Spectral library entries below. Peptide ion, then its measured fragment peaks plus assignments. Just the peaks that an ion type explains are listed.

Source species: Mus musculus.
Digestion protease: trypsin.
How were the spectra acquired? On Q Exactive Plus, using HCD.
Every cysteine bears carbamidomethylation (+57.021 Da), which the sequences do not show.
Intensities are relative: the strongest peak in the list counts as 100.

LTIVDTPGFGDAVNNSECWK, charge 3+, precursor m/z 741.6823
155.081 14 int(PG)
159.091 22 imm. W
171.113 10 int(AV)
185.164 18 int(IV-CO)
187.144 26 a2
197.128 30 b2-H2O
213.159 12 int(IV)
215.139 36 b2
217.081 10 int(DT)
244.093 14 int(GDA)
302.148 10 int(PGF)
310.211 39 b3-H2O
333.192 25 y2
474.197 57 int(PGFGD)
493.222 39 y3
542.317 9 b5
545.233 15 int(PGFGDA)
622.261 19 y4
625.354 13 b6-H2O
643.369 14 b6
709.297 35 y5
782.329 10 y14-NH3^2
790.842 22 y14^2
823.337 36 y6
920.350 31 y7-NH3
937.380 100 y7
1019.417 12 y8-NH3
1036.446 31 y8
1279.535 18 y11
Estimated confidence: 0.99

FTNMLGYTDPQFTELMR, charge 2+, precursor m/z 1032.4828
143.117 14 int(LG-CO)
171.112 6 int(LG)
175.119 36 y1
185.092 10 int(DP-CO)
213.087 12 int(DP)
216.098 14 int(TN)
345.155 12 b3-H2O
363.167 27 b3
466.215 5 a4
494.209 5 b4
1021.513 100 y8
1136.547 16 y9
1237.590 22 y10
1400.652 17 y11
1457.673 51 y12
1570.760 19 y13
Estimated confidence: 0.99

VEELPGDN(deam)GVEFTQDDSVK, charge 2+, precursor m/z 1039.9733
147.112 15 y1
201.123 35 a2
215.139 8 int(EL-CO)
229.118 88 b2
243.134 8 int(EL)
259.092 13 int(EE)
270.107 20 int(PGD)
358.160 100 b3
372.176 11 int(EEL)
385.135 25 int(PGDN(deam))
541.224 10 int(PGDN(deam)GV)
563.268 8 y5
691.328 9 y6
792.371 21 y7
795.854 9 y15-H2O^2
804.853 52 y15^2
939.441 24 y8
1068.480 30 y9
1224.571 40 y11
1339.595 24 y12
1511.645 12 y14
1590.691 11 y15-H2O
1608.700 79 y15
Estimated confidence: 0.99

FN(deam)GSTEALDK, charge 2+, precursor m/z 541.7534
84.045 15 imm. E-H2O
84.081 19 imm. K-NH3
86.097 50 imm. L/I
102.055 15 imm. E
120.081 100 imm. F
129.102 20 y1-H2O
130.086 15 y1-NH3
147.113 19 y1
235.107 22 a2
262.139 10 y2
263.102 17 b2
375.224 8 y3
446.257 8 y4
532.742 17 precursor-H2O^2
676.355 7 y6
820.402 21 y8
935.430 12 y9
Estimated confidence: 0.99